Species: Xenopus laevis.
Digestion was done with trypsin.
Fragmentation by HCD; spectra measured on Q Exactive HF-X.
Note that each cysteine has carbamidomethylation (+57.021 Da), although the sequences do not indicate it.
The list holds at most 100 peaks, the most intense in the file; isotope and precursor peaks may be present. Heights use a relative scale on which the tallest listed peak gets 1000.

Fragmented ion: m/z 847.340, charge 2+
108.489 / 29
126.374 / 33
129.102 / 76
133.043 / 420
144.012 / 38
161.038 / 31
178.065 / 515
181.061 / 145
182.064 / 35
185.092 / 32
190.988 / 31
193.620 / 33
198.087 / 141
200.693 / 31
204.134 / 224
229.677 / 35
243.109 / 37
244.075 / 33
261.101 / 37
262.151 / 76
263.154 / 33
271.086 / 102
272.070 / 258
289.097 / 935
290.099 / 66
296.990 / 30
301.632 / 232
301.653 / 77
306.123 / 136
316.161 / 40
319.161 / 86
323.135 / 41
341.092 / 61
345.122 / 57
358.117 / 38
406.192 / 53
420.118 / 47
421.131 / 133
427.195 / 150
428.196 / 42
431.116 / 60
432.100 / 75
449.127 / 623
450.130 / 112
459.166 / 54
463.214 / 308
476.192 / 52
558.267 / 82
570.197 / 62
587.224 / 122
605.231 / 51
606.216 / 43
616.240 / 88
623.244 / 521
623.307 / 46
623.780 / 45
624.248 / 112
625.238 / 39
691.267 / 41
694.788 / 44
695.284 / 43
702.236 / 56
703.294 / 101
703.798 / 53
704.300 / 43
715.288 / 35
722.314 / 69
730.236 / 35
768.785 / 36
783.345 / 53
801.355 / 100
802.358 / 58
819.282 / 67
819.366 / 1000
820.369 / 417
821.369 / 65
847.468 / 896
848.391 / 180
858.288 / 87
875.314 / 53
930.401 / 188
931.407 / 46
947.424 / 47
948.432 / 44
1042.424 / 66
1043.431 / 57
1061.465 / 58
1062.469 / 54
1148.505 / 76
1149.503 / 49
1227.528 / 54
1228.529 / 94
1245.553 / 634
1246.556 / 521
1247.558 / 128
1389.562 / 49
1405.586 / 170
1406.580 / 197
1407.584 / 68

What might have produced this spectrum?
1. CQCPSNQPVCGSDGK | 0.99

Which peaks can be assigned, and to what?
ion	m/z
y2	204.13
y3	319.16
y4	406.19
y5	463.21
y6	623.24
y7	722.31
y8	819.37
y9	947.42
y10	1061.47
y11	1148.51
y12	1245.55
y13	1405.59
y13 2+	703.29
b2	289.10
b3	449.13
b7	875.31
y1-H2O	129.10
y6-H2O	605.23
y6-NH3	606.22
y8-H2O	801.36
y9-NH3	930.40
y12-NH3	1228.53
y13-NH3 2+	694.79
b2-H2O	271.09
b2-NH3	272.07
b3-H2O	431.12
b3-NH3	432.10
b7-NH3	858.29
a1	133.04
a2	261.10
a3	421.13
PS internal	185.09
NQ internal	243.11
CPS internal	345.12
CGSD internal	420.12
PSNQ internal	427.20
CPSN internal	459.17
PVCGSD internal	616.24
b2 iso1	290.10
PSNQ internal iso1	428.20
b3 iso1	450.13
y6 iso1	624.25
y13-NH3 2+ iso1	695.28
y13 2+ iso1	703.80
y13 2+ iso2	704.30
y8-H2O iso1	802.36
y8 iso1	820.37
y8 iso2	821.37
y9-NH3 iso1	931.41
y9 iso1	948.43
y10 iso1	1062.47
y11 iso1	1149.50
y12 iso1	1246.56
y12 iso2	1247.56
y13 iso1	1406.58
y13 iso2	1407.58

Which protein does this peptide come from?
Serine protease HTRA1 (htra1, A6YFB5), residues 89 to 103 (not unique: other genes encoding it, 3).

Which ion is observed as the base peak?
What appears at m/z 819.366 is y8, namely the last 8 residues (PVCGSDGK), charge 1+.